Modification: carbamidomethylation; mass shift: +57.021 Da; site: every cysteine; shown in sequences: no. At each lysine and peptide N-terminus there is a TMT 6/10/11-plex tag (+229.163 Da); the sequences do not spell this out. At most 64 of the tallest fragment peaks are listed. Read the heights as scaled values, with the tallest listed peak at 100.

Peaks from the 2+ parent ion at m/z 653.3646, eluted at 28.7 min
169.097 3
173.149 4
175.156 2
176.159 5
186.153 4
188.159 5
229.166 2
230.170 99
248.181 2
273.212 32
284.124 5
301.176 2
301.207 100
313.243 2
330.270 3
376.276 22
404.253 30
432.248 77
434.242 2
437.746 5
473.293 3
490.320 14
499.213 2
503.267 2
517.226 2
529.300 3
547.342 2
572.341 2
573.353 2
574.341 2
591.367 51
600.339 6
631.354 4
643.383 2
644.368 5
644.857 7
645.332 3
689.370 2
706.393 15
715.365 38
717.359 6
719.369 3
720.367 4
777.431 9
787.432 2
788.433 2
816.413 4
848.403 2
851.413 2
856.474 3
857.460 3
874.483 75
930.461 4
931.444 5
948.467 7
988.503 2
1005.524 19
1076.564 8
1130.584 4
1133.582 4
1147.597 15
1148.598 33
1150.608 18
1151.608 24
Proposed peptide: AMPADTNK
Probability correct: 0.99
Modified residues: only the fixed ones
Explained intensity: 77%
Neutral mass: 1304.715 Da
Termini: one end was not made by the enzyme
Order not fixed by the main ion series: none
Marked peaks: int PA (169.097); cleaved tag (230.170); a1+ (273.212); int PAD (284.124); b1+ (301.207); y1+ (376.276); a2+ (404.253); b2+ (432.248); y6++ (437.746); y2-NH3+ (473.293); y2+ (490.320); int PADTN (499.213); y7++ (503.267); b3+ (529.300); a4+ (572.341); y3-H2O+ (573.353); y3-NH3+ (574.341); y3+ (591.367); b4+ (600.339); p-NH3++ (644.857); y4-NH3+ (689.370); y4+ (706.393); b5+ (715.365); y5+ (777.431); b6+ (816.413); y6-H2O+ (856.474); y6-NH3+ (857.460); y6+ (874.483); b7+ (930.461); y7-NH3+ (988.503); y7+ (1005.524)

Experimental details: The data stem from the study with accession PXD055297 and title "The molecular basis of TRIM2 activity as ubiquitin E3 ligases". Species listed for the study: Homo sapiens and Mus musculus. Conditions of this sample: method: TMT isobaric labelling, high pH reversed-phase fractionation, nanoLC-MS/MS DDA; fraction: fraction 10. For digestion, trypsin was used. Fragmentation technique: HCD.